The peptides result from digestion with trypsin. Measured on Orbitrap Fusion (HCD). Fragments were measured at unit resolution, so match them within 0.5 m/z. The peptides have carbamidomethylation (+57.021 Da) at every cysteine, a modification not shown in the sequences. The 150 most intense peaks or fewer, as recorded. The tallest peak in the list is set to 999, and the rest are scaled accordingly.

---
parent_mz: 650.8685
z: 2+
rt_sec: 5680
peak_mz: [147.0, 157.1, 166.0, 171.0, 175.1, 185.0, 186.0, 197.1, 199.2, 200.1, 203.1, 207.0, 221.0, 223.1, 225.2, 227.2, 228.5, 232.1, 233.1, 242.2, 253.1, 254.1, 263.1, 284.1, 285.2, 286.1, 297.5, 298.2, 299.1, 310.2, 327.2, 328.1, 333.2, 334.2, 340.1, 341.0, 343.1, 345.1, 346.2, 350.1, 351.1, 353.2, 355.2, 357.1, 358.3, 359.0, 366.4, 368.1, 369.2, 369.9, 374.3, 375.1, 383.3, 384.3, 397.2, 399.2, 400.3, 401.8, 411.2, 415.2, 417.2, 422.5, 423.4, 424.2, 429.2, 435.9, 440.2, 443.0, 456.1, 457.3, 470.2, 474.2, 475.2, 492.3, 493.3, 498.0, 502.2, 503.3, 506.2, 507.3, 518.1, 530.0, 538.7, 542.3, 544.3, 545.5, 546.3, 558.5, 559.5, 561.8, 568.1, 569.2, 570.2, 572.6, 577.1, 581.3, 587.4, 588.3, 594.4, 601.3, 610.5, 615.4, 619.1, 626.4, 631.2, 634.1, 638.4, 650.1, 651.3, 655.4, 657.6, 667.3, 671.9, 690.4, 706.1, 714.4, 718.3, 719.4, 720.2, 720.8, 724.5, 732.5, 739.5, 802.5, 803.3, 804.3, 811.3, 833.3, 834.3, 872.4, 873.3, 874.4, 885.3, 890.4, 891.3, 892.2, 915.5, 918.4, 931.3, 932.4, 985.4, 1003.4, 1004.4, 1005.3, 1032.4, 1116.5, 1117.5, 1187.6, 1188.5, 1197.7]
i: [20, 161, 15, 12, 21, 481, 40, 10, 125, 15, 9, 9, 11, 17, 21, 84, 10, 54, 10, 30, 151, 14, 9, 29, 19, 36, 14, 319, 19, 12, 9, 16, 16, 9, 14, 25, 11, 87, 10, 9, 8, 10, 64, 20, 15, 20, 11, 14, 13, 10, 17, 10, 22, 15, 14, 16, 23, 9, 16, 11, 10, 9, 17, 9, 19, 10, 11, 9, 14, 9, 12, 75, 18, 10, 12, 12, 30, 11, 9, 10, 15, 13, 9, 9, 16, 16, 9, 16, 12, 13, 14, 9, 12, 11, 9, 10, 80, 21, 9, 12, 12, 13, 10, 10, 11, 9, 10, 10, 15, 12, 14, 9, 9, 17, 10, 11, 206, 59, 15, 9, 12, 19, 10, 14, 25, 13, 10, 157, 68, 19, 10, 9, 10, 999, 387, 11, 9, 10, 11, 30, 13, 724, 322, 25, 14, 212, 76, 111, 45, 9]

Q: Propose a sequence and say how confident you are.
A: IAILGDMLELGR, probability 99%

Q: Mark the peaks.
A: 175.1 -> y1, 232.1 -> y2, 345.1 -> y3, 474.2 -> y4, 587.4 -> y5, 718.3 -> y6, 833.3 -> y7, 890.4 -> y8, 1003.4 -> y9, 502.2 -> y9^2+, 1116.5 -> y10, 1187.6 -> y11, 185.0 -> b2, 298.2 -> b3, 383.3 -> a4, 157.1 -> a2 or y1-18, 475.2 -> y4 M+1, 588.3 -> y5 M+1, 719.4 -> y6 M+1, 834.3 -> y7 M+1, 891.3 -> y8 M+1, 1004.4 -> y9 M+1, 1117.5 -> y10 M+1, 1188.5 -> y11 M+1

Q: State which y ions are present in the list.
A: y1, y2, y3, y4, y5, y6, y7, y8, y9, y10 and y11.